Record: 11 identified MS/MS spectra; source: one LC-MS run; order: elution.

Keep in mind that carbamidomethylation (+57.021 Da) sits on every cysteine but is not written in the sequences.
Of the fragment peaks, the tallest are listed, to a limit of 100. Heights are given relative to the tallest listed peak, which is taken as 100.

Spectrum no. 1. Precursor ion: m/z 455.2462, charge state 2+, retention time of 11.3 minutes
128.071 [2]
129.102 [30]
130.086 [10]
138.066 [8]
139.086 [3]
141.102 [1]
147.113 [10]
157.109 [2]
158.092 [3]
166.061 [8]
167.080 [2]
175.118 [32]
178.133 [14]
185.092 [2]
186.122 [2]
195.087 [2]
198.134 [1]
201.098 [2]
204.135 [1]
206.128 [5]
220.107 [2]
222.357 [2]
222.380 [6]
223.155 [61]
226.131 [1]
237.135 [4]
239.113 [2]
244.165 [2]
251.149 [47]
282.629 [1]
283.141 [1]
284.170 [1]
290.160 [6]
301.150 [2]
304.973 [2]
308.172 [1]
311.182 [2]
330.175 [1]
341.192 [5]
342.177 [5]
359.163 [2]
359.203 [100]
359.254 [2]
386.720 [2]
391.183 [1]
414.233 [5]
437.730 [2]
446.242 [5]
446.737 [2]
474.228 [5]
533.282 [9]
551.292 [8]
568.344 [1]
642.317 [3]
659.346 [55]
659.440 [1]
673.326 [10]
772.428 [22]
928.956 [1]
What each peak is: 157.109 = y(1)-H2O | 158.092 = y(1)-NH3 | 167.080 = int PS-H2O | 175.118 = y(1) | 185.092 = int PS | 186.122 = int GK | 223.155 = a(2) | 251.149 = b(2) | 290.160 = b(3)-H2O | 301.150 = int GKD | 308.172 = b(3) | 330.175 = y(6)++ | 341.192 = y(3)-H2O | 342.177 = y(3)-NH3 | 359.203 = y(3) | 386.720 = y(7)++ | 414.233 = int LGKD | 446.242 = precursor-H2O++ | 446.737 = precursor-NH3++ | 474.228 = y(4) | 533.282 = b(5)-H2O | 551.292 = b(5) | 642.317 = y(6)-NH3 | 659.346 = y(6) | 772.428 = y(7)
Rank 1: HLGKDPSR
How sure: 99%
Precursor error: -5.5 ppm | Backbone bonds with an ion: 6 of 7 | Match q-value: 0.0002 | Organism: Mus musculus

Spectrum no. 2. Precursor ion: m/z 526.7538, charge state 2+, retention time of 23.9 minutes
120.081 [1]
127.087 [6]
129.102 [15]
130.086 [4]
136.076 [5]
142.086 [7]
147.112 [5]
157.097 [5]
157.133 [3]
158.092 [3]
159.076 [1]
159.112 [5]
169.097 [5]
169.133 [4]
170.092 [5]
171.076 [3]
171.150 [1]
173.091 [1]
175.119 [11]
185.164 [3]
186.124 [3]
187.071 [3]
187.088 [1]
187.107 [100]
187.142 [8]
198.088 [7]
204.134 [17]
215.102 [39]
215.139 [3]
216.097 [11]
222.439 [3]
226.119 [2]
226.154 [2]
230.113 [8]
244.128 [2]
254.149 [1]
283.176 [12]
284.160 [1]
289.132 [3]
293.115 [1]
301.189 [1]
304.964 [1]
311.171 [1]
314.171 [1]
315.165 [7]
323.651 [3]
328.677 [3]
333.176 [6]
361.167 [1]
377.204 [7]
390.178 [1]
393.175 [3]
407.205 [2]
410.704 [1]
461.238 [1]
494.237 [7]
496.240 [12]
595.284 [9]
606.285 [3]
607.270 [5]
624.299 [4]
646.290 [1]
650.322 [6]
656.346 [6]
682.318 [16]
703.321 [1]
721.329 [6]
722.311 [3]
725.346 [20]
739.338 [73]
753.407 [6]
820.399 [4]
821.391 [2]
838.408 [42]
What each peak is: 129.102 = int VG-CO | 157.097 = int VG | 158.092 = y(1)-NH3 | 175.119 = y(1) | 187.107 = a(2) | 215.102 = b(2) | 226.119 = int VGS-H2O | 244.128 = int VGS | 289.132 = y(2)-NH3 | 314.171 = b(3) | 361.167 = y(7)-H2O++ | 390.178 = y(3)-NH3 | 407.205 = y(3) | 410.704 = y(8)-H2O++ | 494.237 = y(4) | 595.284 = y(5) | 682.318 = y(6) | 721.329 = y(7)-H2O | 722.311 = y(7)-NH3 | 739.338 = y(7) | 820.399 = y(8)-H2O | 838.408 = y(8)
Rank 1: DVVGSTSTMR
How sure: 99%
Precursor error: -3.6 ppm | Backbone bonds with an ion: 7 of 9 | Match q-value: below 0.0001 | Organism: Mus musculus
Probable second peptide in the scan: GGTLTQYEGK (2+), giving 147.112 = y(1) | 204.134 = y(2) | 216.097 = b(3) | 333.176 = y(3) | 496.240 = y(4) | 624.299 = y(5) | 725.346 = y(6)

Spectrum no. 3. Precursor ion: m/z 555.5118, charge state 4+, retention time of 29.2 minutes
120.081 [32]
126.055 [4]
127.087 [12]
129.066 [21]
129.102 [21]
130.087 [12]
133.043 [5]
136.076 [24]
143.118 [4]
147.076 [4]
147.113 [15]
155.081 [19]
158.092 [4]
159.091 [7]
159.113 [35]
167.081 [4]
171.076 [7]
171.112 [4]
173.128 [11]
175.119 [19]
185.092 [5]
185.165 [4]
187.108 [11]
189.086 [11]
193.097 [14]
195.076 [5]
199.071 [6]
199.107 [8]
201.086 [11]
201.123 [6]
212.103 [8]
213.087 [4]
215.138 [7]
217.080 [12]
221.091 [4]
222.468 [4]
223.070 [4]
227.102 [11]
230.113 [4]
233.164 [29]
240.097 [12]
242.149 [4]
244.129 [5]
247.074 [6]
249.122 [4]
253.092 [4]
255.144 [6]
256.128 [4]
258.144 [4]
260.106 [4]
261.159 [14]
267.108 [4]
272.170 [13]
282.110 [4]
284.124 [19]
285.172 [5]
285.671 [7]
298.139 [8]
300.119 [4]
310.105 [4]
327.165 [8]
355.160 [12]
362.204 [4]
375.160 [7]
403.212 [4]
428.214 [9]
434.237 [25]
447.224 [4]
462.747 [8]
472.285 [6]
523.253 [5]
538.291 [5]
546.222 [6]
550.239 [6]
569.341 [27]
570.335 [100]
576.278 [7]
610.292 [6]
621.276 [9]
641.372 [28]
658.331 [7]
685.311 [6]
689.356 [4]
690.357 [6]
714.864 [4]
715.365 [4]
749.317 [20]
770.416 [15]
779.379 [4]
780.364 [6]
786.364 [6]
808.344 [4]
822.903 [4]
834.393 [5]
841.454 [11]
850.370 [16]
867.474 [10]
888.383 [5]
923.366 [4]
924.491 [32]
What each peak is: 158.092 = y(1)-NH3 | 175.119 = y(1) | 230.113 = a(2) | 240.097 = b(2)-H2O | 255.144 = y(2)-NH3 | 272.170 = y(2) | 285.172 = y(5)++ | 472.285 = y(4) | 523.253 = y(19)++++ | 569.341 = y(5) | 621.276 = b(11)++ | 658.331 = y(12)++ | 714.864 = y(13)++ | 715.365 = y(13)++ isotope | 779.379 = y(14)++ | 822.903 = y(15)++ | 841.454 = y(8)
Rank 1: EQSETSELHEAHGSQPSLPR
How sure: 90%
Precursor error: -3.1 ppm | Backbone bonds with an ion: 11 of 19 | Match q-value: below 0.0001 | Organism: Mus musculus

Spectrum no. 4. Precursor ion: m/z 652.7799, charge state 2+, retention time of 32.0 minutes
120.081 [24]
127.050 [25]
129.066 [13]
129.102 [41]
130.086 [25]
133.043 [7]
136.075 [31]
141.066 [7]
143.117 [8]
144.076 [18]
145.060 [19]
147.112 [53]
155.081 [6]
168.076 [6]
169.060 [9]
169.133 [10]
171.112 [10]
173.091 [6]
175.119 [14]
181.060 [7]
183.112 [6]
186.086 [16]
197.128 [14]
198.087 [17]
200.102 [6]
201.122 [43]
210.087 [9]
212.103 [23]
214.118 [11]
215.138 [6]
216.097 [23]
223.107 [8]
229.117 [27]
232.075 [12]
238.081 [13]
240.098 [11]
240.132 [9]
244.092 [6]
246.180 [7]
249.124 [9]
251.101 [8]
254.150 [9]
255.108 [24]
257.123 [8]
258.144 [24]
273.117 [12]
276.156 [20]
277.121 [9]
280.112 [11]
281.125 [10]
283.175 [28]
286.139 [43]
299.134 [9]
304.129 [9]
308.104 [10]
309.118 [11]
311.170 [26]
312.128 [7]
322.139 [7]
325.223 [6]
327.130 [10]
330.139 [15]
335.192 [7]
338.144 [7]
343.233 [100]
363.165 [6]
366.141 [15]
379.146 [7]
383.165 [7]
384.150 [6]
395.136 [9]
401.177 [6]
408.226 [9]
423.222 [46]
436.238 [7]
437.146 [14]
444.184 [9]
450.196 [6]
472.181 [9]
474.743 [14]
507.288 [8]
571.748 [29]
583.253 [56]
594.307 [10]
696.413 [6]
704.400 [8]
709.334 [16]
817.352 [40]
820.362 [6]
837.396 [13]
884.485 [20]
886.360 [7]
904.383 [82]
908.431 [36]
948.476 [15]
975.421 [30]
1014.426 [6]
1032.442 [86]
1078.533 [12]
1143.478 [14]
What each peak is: 120.081 = immonium F | 127.050 = b(2)-H2O | 129.066 = int GA | 129.102 = y(1)-H2O | 130.086 = y(1)-NH3 | 133.043 = immonium C(cam) | 136.075 = immonium Y | 145.060 = b(2) | 147.112 = y(1) | 186.086 = int QG | 198.087 = int SQ-H2O | 216.097 = int SQ | 223.107 = int SY-CO | 232.075 = int AC | 251.101 = int SY | 255.108 = b(3)-H2O | 257.123 = int QGA | 258.144 = y(2)-H2O | 273.117 = b(3) | 276.156 = y(2) | 280.112 = int CF-CO | 304.129 = int ASY-H2O | 308.104 = int CF | 312.128 = b(4)-H2O | 322.139 = int ASY | 330.139 = b(4) | 383.165 = b(5)-H2O | 384.150 = b(5)-NH3 | 395.136 = int YAC | 401.177 = b(5) | 423.222 = y(3) | 437.146 = int CFE | 444.184 = y(7)-NH3++ | 571.748 = y(10)-H2O++ | 583.253 = y(4) | 817.352 = y(6) | 904.383 = y(7) | 975.421 = y(8) | 1014.426 = y(9)-H2O | 1032.442 = y(9) | 1143.478 = y(10)-NH3
Rank 1: GSQGASYACFEK
How sure: 99%
Precursor error: -3.9 ppm | Backbone bonds with an ion: 9 of 11 | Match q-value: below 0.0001 | Organism: Mus musculus

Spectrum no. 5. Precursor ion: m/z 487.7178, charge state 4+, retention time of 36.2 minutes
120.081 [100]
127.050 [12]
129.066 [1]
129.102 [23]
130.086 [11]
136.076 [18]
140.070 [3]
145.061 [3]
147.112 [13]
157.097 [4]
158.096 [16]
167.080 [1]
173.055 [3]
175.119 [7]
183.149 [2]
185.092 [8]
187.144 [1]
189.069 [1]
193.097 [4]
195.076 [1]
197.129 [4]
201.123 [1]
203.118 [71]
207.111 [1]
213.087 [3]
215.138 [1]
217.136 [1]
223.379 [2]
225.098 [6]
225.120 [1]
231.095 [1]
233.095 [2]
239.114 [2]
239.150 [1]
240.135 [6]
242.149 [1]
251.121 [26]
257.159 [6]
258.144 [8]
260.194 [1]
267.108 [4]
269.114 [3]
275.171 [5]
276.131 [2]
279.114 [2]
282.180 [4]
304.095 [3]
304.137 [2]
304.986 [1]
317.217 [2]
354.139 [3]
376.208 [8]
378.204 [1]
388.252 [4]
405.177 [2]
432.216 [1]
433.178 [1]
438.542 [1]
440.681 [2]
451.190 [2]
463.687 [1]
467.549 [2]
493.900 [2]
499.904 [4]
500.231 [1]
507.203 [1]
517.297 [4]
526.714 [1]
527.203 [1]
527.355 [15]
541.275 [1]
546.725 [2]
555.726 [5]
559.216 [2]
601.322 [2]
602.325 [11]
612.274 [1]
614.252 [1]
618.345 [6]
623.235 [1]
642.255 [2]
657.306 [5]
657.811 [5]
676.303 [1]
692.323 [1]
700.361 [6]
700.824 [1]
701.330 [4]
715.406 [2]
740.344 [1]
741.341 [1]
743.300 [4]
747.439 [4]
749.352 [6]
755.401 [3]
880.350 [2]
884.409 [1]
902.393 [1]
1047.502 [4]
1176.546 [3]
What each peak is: 120.081 = immonium F | 129.102 = y(1)-H2O | 130.086 = y(1)-NH3 | 136.076 = immonium Y | 145.061 = int GD-CO | 147.112 = y(1) | 157.097 = int PS-CO | 167.080 = int PS-H2O | 173.055 = int GD | 185.092 = int PS | 189.069 = int MG | 213.087 = int DP | 225.098 = int SH | 231.095 = int TE | 239.114 = int HT | 242.149 = int LQ | 251.121 = a(2) | 257.159 = y(2)-H2O | 258.144 = y(2)-NH3 | 267.108 = int HE | 275.171 = y(2) | 279.114 = b(2) | 304.095 = int MGD | 354.139 = int SHE | 378.204 = y(6)++ | 388.252 = y(3) | 438.542 = y(10)+++ | 451.190 = int PSHE | 467.549 = y(11)+++ | 499.904 = y(12)+++ | 517.297 = y(4) | 559.216 = int HEYE | 601.322 = y(5)-NH3 | 614.252 = int PSHEY | 618.345 = y(5) | 657.306 = y(10)++ | 657.811 = y(10)++ isotope | 700.824 = y(11)++ | 740.344 = y(12)-H2O++ | 743.300 = int PSHEYE | 749.352 = y(12)++ | 755.401 = y(6) | 1047.502 = y(8) | 1176.546 = y(9)
Rank 1: FMGDPSHEYEHTELQK
How sure: 99%
Precursor error: -2.5 ppm | Backbone bonds with an ion: 12 of 15 | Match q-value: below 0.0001 | Organism: Mus musculus

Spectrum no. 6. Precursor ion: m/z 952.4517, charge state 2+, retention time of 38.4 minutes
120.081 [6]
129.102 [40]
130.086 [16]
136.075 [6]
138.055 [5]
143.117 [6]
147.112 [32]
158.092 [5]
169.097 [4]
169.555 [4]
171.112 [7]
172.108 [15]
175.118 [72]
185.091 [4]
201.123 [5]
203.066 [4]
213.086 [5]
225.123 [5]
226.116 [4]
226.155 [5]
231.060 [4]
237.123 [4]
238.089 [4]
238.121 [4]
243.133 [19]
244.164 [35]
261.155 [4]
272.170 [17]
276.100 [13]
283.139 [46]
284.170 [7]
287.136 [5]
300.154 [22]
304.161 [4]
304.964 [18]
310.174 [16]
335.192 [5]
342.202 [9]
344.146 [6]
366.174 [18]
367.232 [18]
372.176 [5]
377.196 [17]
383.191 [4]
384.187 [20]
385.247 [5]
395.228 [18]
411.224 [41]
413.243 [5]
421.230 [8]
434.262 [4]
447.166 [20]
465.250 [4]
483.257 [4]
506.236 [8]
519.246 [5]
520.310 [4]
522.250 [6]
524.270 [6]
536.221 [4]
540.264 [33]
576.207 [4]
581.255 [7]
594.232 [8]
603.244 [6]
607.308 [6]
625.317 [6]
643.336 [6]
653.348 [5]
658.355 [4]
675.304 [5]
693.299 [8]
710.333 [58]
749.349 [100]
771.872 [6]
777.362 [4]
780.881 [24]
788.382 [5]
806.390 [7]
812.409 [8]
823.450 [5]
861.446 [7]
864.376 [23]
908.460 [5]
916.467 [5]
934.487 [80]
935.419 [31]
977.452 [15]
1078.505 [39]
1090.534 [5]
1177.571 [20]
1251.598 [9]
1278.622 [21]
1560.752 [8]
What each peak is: 129.102 = y(1)-H2O | 130.086 = y(1)-NH3 | 147.112 = y(1) | 203.066 = a(2) | 231.060 = b(2) | 283.139 = int PGQ | 284.170 = y(2) | 287.136 = int GQT | 344.146 = b(3) | 383.191 = int DLPG | 384.187 = int PGQT | 421.230 = y(3) | 483.257 = int PGQTV | 581.255 = y(4) | 603.244 = int PACHH | 749.349 = y(6) | 771.872 = y(14)-H2O++ | 780.881 = y(14)++ | 864.376 = y(7) | 977.452 = y(8) | 1078.505 = y(9) | 1177.571 = y(10) | 1278.622 = y(11) | 1560.752 = y(14)
Rank 1: DDLPGQTVTLDPACHHK
How sure: 99%
Precursor error: -0.3 ppm | Backbone bonds with an ion: 12 of 16 | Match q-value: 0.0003 | Organism: Mus musculus

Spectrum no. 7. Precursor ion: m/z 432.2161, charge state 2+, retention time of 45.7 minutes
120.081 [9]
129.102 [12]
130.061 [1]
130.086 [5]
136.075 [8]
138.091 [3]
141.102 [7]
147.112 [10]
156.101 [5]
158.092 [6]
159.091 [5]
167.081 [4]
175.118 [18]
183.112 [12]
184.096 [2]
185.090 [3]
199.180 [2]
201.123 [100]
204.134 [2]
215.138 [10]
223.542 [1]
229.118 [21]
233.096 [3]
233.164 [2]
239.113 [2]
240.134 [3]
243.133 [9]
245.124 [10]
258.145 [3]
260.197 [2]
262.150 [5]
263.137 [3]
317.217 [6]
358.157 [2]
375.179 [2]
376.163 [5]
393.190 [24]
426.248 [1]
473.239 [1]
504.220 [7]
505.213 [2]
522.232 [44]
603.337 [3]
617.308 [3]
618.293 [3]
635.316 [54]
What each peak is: 158.092 = y(1)-NH3 | 175.118 = y(1) | 201.123 = a(2) | 215.138 = int LE-CO | 229.118 = b(2) | 243.133 = int LE | 245.124 = y(2)-NH3 | 262.150 = y(2) | 375.179 = y(3)-H2O | 376.163 = y(3)-NH3 | 393.190 = y(3) | 504.220 = y(4)-H2O | 522.232 = y(4) | 617.308 = y(5)-H2O | 618.293 = y(5)-NH3 | 635.316 = y(5)
Rank 1: DLLEMSR
How sure: 98%
Precursor error: -4.9 ppm | Backbone bonds with an ion: 5 of 6 | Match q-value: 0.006 | Organism: Mus musculus

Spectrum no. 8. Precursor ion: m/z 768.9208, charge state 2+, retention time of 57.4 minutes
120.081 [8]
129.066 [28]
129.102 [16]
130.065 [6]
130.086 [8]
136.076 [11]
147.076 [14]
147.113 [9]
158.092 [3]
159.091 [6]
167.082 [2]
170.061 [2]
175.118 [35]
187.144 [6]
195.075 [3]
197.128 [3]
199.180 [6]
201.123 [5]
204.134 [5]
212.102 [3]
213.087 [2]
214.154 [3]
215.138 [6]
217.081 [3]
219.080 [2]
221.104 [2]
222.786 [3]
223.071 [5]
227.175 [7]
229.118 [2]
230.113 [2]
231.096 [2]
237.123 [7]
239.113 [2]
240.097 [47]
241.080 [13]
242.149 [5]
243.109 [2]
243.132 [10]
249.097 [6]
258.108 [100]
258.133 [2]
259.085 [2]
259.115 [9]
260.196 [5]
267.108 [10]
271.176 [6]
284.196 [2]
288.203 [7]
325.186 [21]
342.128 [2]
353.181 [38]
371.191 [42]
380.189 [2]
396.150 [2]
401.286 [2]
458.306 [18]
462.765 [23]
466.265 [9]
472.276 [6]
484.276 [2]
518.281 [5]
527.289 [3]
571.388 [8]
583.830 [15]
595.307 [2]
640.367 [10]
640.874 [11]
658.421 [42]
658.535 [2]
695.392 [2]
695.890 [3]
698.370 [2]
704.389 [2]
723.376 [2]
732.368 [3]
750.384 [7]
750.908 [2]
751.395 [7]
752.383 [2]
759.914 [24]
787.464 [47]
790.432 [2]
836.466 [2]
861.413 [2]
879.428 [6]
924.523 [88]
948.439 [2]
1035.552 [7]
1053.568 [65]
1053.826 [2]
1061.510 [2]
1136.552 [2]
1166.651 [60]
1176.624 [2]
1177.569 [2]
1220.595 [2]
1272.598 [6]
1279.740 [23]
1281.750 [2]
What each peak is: 158.092 = y(1)-NH3 | 175.118 = y(1) | 199.180 = int IL-CO | 201.123 = int SI | 214.154 = int QI-CO | 215.138 = int LE-CO | 217.081 = int ES | 227.175 = int IL | 230.113 = a(2) | 239.113 = int EH-CO | 240.097 = b(2)-H2O | 241.080 = b(2)-NH3 | 242.149 = int QI | 243.132 = int LE | 249.097 = int EH-H2O | 258.108 = b(2) | 267.108 = int EH | 271.176 = y(2)-NH3 | 284.196 = int IGL | 288.203 = y(2) | 353.181 = b(3)-H2O | 371.191 = b(3) | 380.189 = int LEH | 396.150 = int EHE | 401.286 = y(3) | 458.306 = y(4) | 462.765 = y(8)++ | 466.265 = b(4)-H2O | 484.276 = b(4) | 518.281 = y(9)-H2O++ | 527.289 = y(9)++ | 571.388 = y(5) | 583.830 = y(10)++ | 595.307 = b(5)-H2O | 640.367 = y(11)++ | 640.874 = y(11)++ isotope | 658.421 = y(6) | 695.392 = y(12)-H2O++ | 695.890 = y(12)-NH3++ | 704.389 = y(12)++ | 732.368 = b(6)-H2O | 750.384 = b(6) | 759.914 = precursor-H2O++ | 787.464 = y(7) | 861.413 = b(7)-H2O | 879.428 = b(7) | 924.523 = y(8) | 948.439 = b(8)-H2O | 1035.552 = y(9)-H2O | 1053.568 = y(9) | 1061.510 = b(9)-H2O | 1136.552 = b(10) | 1166.651 = y(10) | 1279.740 = y(11)
Rank 1: EQILEHESIGLLR
How sure: 99%
Precursor error: -2.4 ppm | Backbone bonds with an ion: 12 of 12 | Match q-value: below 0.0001 | Organism: Mus musculus

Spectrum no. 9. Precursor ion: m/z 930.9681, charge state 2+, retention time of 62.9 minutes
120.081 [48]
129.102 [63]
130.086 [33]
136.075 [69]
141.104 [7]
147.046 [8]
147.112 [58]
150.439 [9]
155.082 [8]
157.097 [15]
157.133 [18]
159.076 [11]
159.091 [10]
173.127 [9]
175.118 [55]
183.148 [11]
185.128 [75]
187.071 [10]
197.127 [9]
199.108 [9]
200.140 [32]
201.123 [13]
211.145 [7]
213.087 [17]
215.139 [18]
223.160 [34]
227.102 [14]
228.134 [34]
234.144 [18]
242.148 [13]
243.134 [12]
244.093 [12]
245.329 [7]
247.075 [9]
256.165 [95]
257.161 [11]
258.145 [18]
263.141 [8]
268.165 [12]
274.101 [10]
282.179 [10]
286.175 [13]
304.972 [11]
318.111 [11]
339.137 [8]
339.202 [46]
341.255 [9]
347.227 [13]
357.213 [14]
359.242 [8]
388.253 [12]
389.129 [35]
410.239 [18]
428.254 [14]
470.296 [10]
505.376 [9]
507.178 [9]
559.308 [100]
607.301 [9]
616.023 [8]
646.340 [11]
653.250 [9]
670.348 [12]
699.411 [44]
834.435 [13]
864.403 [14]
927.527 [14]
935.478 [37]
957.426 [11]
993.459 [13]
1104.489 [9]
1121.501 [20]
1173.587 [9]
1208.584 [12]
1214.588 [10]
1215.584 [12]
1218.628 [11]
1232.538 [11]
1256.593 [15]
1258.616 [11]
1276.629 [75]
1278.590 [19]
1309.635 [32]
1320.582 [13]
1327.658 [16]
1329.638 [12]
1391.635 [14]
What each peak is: 129.102 = y(1)-H2O | 130.086 = y(1)-NH3 | 147.112 = y(1) | 157.133 = a(2) | 185.128 = b(2) | 256.165 = b(3) | 257.161 = y(2)-H2O | 258.145 = y(2)-NH3 | 268.165 = int ALT-H2O | 286.175 = int ALT | 357.213 = int AALT | 388.253 = y(3) | 470.296 = b(5) | 646.340 = y(5) | 864.403 = y(7) | 993.459 = y(8) | 1104.489 = y(9)-NH3 | 1121.501 = y(9) | 1215.584 = b(12) | 1232.538 = y(10)-NH3 | 1391.635 = y(12)
Rank 1: LAALTAAQQEAM(+15.99)EELQK
How sure: 90%
Close rivals: LAATLAAQQEAM(+15.99)EELQK (confidence 10%)
These differ by one swap of neighbours.
Precursor error: -4.4 ppm | Backbone bonds with an ion: 9 of 16 | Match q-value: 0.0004 | Organism: Mus musculus

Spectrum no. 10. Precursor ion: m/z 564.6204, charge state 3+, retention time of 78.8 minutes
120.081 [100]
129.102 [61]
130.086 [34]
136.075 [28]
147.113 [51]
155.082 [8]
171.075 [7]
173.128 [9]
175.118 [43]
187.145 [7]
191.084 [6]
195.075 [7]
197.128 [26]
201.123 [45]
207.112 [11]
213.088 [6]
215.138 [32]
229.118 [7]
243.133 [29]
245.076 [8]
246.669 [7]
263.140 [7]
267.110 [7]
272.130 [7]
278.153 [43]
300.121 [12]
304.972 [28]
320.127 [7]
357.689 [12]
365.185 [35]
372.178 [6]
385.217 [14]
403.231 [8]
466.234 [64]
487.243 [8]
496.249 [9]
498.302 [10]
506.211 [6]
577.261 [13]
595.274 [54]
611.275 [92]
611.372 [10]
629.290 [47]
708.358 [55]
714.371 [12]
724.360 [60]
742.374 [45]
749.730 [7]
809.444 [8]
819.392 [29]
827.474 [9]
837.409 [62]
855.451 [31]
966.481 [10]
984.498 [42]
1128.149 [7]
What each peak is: 129.102 = y(1)-H2O | 130.086 = y(1)-NH3 | 147.113 = y(1) | 201.123 = int DL-CO | 215.138 = int LE-CO | 229.118 = int DL | 243.133 = int LE | 245.076 = b(2) | 278.153 = y(2) | 320.127 = int TSM | 365.185 = y(3) | 372.178 = int ELE | 385.217 = int DLR | 466.234 = y(4) | 496.249 = b(4)-H2O | 498.302 = int LRDL | 577.261 = y(5)-H2O | 595.274 = y(5) | 611.275 = b(5)-H2O | 629.290 = b(5) | 708.358 = y(6) | 724.360 = b(6)-H2O | 742.374 = b(6) | 819.392 = y(7)-H2O | 837.409 = y(7) | 855.451 = b(7) | 966.481 = b(8)-H2O | 984.498 = b(8)
Rank 1: EDLRDLLELETSMK
How sure: 99%
Precursor error: -3.2 ppm | Backbone bonds with an ion: 10 of 13 | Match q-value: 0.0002 | Organism: Mus musculus

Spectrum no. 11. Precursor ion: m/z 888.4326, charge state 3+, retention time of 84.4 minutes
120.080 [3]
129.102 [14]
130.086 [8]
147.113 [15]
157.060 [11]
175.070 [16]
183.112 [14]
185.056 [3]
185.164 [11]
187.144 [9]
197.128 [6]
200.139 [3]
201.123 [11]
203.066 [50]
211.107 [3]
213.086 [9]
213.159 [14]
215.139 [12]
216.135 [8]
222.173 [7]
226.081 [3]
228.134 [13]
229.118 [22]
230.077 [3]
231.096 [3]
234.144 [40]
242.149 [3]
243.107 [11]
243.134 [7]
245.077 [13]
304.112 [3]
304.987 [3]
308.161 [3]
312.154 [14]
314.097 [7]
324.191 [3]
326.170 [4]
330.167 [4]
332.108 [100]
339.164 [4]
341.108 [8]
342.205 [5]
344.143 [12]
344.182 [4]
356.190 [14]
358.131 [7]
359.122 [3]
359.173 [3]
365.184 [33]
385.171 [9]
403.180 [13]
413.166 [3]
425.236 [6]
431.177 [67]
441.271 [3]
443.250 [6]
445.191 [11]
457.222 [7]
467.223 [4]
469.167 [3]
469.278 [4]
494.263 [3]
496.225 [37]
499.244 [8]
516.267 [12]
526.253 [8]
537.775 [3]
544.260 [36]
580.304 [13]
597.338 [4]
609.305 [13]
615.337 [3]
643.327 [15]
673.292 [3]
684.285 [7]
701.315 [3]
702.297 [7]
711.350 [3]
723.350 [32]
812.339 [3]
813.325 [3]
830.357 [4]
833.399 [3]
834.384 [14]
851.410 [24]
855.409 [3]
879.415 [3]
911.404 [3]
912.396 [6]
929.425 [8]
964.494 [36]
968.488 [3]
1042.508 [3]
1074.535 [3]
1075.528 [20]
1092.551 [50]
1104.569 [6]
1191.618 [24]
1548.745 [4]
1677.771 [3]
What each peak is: 129.102 = y(1)-H2O | 130.086 = y(1)-NH3 | 147.113 = y(1) | 175.070 = a(2) | 185.056 = b(2)-H2O | 185.164 = int VL-CO | 187.144 = int TL-CO | 197.128 = int TL-H2O | 200.139 = int QV-CO | 201.123 = int EV-CO | 203.066 = b(2) | 211.107 = int EV-H2O | 213.086 = int ET-H2O | 213.159 = int VL | 215.139 = int TL | 216.135 = y(2)-H2O | 228.134 = int QV | 229.118 = int EV | 230.077 = int DN | 231.096 = int ET | 234.144 = y(2) | 242.149 = int QL | 243.107 = int NQ | 243.134 = int LE | 245.077 = int DE | 304.112 = a(3) | 312.154 = int VET-H2O | 314.097 = b(3)-H2O | 326.170 = int ETL-H2O | 330.167 = int VET | 332.108 = b(3) | 341.108 = int EDN-H2O | 344.143 = int DEV | 344.182 = int ETL | 356.190 = int QVQ | 359.122 = int EDN | 359.173 = int NLM | 365.184 = y(3) | 403.180 = a(4) | 413.166 = b(4)-H2O | 431.177 = b(4) | 441.271 = int EVLV | 443.250 = int LVET | 469.278 = int QVQL | 496.225 = y(4) | 516.267 = a(5) | 526.253 = b(5)-H2O | 537.775 = y(9)-H2O++ | 544.260 = b(5) | 609.305 = y(5) | 615.337 = a(6) | 643.327 = b(6) | 723.350 = y(6) | 833.399 = y(7)-H2O | 834.384 = y(7)-NH3 | 851.410 = y(7) | 855.409 = b(8)-H2O | 964.494 = y(8) | 968.488 = b(9)-H2O | 1074.535 = y(9)-H2O | 1075.528 = y(9)-NH3 | 1092.551 = y(9) | 1191.618 = y(10) | 1548.745 = y(13)
Rank 1: SDEVLVETLEDNQVQLQNLMMSK
How sure: 99%
Precursor error: -2.6 ppm | Backbone bonds with an ion: 16 of 22 | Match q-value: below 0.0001 | Organism: Mus musculus

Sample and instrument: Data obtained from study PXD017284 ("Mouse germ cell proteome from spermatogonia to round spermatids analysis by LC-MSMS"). The sample material stems from Mus musculus. Proteomic profiling of mouse male germ cells isolated at nine sub-stages of spermatogenesis, from spermatogonia through meiosis to round spermatids. Each sample's peptides were split into five high-pH fractions and each fraction was analysed three times. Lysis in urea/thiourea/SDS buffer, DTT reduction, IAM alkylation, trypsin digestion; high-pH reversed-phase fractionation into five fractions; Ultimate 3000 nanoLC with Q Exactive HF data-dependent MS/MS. The sample: material: male germ cells; time: round spermatids; fraction: fraction 1. Protease used: trypsin. The spectra come from Q Exactive HF, and fragmentation was by HCD.